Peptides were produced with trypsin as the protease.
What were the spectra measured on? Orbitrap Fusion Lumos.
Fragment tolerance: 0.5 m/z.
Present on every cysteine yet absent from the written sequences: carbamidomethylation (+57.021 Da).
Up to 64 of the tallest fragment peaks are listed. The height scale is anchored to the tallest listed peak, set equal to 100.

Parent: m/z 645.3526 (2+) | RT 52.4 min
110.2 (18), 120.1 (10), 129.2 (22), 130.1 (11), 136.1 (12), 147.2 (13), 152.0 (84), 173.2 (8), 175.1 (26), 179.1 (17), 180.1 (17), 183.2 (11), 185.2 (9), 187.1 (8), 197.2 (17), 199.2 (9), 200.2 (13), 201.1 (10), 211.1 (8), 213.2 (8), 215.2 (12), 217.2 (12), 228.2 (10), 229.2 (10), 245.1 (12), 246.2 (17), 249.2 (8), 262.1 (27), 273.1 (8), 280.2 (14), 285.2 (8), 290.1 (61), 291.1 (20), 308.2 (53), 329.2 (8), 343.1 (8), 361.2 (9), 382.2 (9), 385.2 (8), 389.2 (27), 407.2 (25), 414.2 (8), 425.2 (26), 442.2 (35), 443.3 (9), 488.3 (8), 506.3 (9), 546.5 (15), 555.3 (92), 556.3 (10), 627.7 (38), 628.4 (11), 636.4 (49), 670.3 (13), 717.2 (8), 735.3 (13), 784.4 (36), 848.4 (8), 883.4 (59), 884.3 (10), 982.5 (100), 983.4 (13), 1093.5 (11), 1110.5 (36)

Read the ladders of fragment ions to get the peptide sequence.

The precursor has m/z 645.3526 and charge 2+, which gives a neutral mass of 1288.691 Da.

y series (read from the C-terminus; start 19.018, water plus a proton):
y1 175.1: +156.1 = R
y? 442.2: +267.1 = an unresolved gap
y? 555.3: +113.1 = L/I
y? 670.3: +115.0 = D
y? 784.4: +114.1 = N
y? 883.4: +99.0 = V
y? 982.5: +99.1 = V
y? 1110.5: +128.0 = K/Q
Going from the last y ion to the whole peptide (MH+): 179.2 = an unresolved gap

With a proton (1.007) as the starting point, the b ladder from the N-terminus reads:
b? 180.1: +179.1 = an unresolved gap
b? 308.2: +128.1 = K/Q
b? 407.2: +99.0 = V
b? 506.3: +99.1 = V
b? 735.3: +229.0 = tentatively D + N, or K/Q + T, order unknown
b? 848.4: +113.1 = L/I

Together the steps give [179.1](K/Q)VVNDL[267.1]R, with each open stretch written as its mass. Read L as L or I.

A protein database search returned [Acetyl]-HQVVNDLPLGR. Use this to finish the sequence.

179.1 Da is [Acetyl]-H, whose residues add up to 179.069.
267.1 Da is PLG, whose residues add up to 267.158.
Calculated mass 1288.689 Da; observed 1288.691 Da.

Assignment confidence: 0.85
Assignments: y1 at 175.1, y4 at 442.2, y5 at 555.3, y6 at 670.3, y7 at 784.4, y8 at 883.4, y9 at 982.5, y10 at 1110.5, b1 at 180.1, b2 at 308.2, b3 at 407.2, b4 at 506.3, b6 at 735.3, b7 at 848.4, y4-NH3 at 425.2, b2-H2O at 290.1, b3-H2O at 389.2, b4-H2O at 488.3, b6-H2O at 717.2, a1 at 152.0, a2 at 280.2, prec-H2O^2+ at 636.4, y4 isotope at 443.3, y5 isotope at 556.3, y8 isotope at 884.3, y9 isotope at 983.4